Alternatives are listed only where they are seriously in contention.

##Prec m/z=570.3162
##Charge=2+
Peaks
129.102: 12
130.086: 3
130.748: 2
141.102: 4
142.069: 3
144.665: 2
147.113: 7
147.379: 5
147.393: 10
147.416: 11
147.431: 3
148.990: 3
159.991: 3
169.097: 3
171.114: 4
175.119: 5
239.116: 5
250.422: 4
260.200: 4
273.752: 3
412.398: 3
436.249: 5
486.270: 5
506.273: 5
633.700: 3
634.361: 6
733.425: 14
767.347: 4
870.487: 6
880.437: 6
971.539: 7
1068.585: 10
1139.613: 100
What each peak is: y1 at 147.113 | y2 at 260.200 | y5 at 634.361 | y6 at 733.425 | y7 at 870.487 | y8 at 971.539 | y8++ at 486.270 | y9 at 1068.585 | b2 at 169.097 | b5 at 506.273 | b7 at 767.347 | b8 at 880.437 | y1-H2O at 129.102 | y1-NH3 at 130.086 | a2 at 141.102
Assignment: APTHVTC(cam)ILK, confident
Mods: carbamidomethylation on C7
Precursor mass error: +0.9 ppm
Bonds covered: 8 of 9
Order not fixed by the main ion series: T6-C7

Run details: The study covers Spodoptera frugiperda and Trichoplusia ni. The protein sample was treated with trypsin for digestion. Note that fragments of known charge are reported as if singly charged.